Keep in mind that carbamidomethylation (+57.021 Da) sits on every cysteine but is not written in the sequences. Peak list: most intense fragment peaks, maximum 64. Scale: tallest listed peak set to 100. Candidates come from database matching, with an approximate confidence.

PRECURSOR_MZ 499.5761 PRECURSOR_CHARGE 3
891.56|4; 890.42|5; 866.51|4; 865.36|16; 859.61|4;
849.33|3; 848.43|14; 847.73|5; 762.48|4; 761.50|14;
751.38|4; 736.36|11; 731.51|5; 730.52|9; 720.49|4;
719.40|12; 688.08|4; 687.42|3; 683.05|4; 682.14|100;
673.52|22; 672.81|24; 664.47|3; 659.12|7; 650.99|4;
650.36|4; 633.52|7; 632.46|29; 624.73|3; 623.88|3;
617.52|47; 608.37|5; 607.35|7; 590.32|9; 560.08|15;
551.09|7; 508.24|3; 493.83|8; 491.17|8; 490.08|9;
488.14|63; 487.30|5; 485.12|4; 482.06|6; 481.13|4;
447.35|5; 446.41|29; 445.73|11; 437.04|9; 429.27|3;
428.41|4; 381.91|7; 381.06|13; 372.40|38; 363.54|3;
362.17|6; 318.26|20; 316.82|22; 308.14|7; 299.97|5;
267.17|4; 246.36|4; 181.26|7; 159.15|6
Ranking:
* K(+6)EDEVEEWQHR(+6)	confident
Modifications: a heavy SILAC label on K1 and a heavy SILAC label on R11
Matched intensity: 62%
Protein: Ezrin (Ezr, P26040)
Organism: Mus musculus
Measured neutral mass: 1495.706 Da
Residues whose order the peaks leave open: none
Matched peaks: immonium W (159.15) | y1 (181.26) | y4^2+ (316.82) | y2 (318.26) | y5-18^2+ (372.40) | y5^2+ (381.06) | y6^2+ (445.73) | y3 (446.41) | y3 13C (447.35) | p-18^3+ (493.83) | b4 (508.24) | y8^2+ (560.08) | b9^2+ (590.32) | b5 (607.35) | y9^2+ (617.52) | y4 (632.46) | y4 13C (633.52) | b10^2+ (659.12) | y10^2+ (682.14) | b6-17 (719.40) | b6-17 13C (720.49) | b6 (736.36) | y5 (761.50) | y5 13C (762.48) | b7 (865.36) | b7 13C (866.51) | y6 (890.42) | y6 13C (891.56)

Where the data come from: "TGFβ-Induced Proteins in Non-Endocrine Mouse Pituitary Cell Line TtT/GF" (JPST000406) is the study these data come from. In terms of species, the sample is from Mus musculus. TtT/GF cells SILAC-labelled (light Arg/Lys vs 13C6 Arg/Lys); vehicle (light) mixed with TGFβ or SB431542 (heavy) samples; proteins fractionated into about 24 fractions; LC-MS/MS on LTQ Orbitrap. Experimental condition: strain: TtT/GF; material: cultured cells; silac mix: vehicle (light) and SB431542 TGFβ receptor I inhibitor (heavy); fraction: fraction 4. The sample was digested using trypsin. Instrument used: LTQ Orbitrap. MS2 resolution: low (0.5 m/z tolerance).